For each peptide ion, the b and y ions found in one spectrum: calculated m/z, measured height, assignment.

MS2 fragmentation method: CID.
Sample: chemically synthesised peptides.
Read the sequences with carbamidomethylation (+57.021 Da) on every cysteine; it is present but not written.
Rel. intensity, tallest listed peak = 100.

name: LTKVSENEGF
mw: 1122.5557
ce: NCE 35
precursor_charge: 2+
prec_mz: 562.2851
ProductMz	abundance (%)	label
166.086	15	y1+
215.139	20	b2+
223.108	39	y2+
329.692	4	b6++
343.234	26	b3+
352.150	11	y3+
386.714	7	b7++
442.302	87	b4+
451.235	17	b8++
455.219	7	y8++
466.193	50	y4+
479.746	83	b9++
505.743	57	y9++
529.334	96	b5+
595.236	41	y5+
658.377	76	b6+
682.268	67	y6+
772.420	33	b7+
781.336	70	y7+
901.463	100	b8+
909.431	93	y8+
958.484	70	b9+
1010.479	19	y9+

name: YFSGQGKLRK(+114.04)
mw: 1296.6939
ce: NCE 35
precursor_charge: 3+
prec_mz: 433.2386
ProductMz	abundance (%)	label
311.139	13	b2+
422.262	8	y6++
450.772	5	y7++
494.288	100	y8++
567.823	24	y9++
583.251	1	b5+

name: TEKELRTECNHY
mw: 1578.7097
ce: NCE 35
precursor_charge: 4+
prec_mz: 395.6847
ProductMz	abundance (%)	label
182.081	10	y1+
231.098	9	b2+
244.621	3	b4++
253.145	1	b6+++
286.828	9	b7+++
297.110	7	y4++
301.163	3	b5++
319.140	6	y2+
329.842	9	b8+++
359.193	4	b3+
361.632	3	y5++
364.835	3	y8+++
383.185	3	b9+++
412.156	3	y6++
429.738	4	b7++
433.183	19	y3+
450.547	24	y10+++
466.886	23	b11+++
488.235	100	b4+
490.206	11	y7++
493.561	46	y11+++
494.259	24	b8++
546.748	11	y8++
574.274	3	b9++
593.214	7	y4+
611.269	6	y9++
631.296	3	b10++

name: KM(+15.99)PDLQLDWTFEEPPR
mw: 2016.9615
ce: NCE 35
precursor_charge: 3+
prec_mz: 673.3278
ProductMz	abundance (%)	label
272.172	1	y2+
276.138	2	b2+
314.158	2	y5++
365.184	3	b6++
369.224	48	y3+
387.693	3	y6++
421.726	3	b7++
438.217	5	y7++
479.239	4	b8++
498.267	19	y4+
531.256	6	y8++
572.279	13	b9++
588.770	5	y9++
601.301	5	b5+
622.803	21	b10++
627.310	25	y5+
645.312	26	y10++
696.337	11	b11++
729.360	6	b6+
760.858	26	b12++
765.883	1	y12++
774.378	27	y6+
825.379	100	b13++
842.444	3	b7+
871.923	2	y14++
873.906	4	b14++
875.426	13	y7+
922.432	3	b15++
957.471	7	b8+
1061.505	2	y8+
1143.550	3	b9+
1176.532	2	y9+
1244.598	2	b10+

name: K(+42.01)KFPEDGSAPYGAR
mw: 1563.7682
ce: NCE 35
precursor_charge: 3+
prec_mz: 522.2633
ProductMz	abundance (%)	label
282.150	38	y5++
299.208	2	b2+
303.178	6	y3+
317.669	7	y6++
336.689	2	b5++
361.185	2	y7++
394.203	6	b6++
422.714	5	b7++
446.276	2	b3+
447.209	4	y9++
466.241	21	y4+
501.748	81	b9++
511.731	2	y10++
550.275	1	b10++
560.257	2	y11++
563.294	100	y5+
631.806	2	b11++
633.791	2	y12++
634.331	10	y6+
660.317	2	b12++
672.372	6	b5+
697.839	1	y13++
721.363	4	y7+
778.384	3	y8+
787.398	4	b6+
844.420	2	b7+
893.411	2	y9+
931.452	3	b8+
1002.489	14	b9+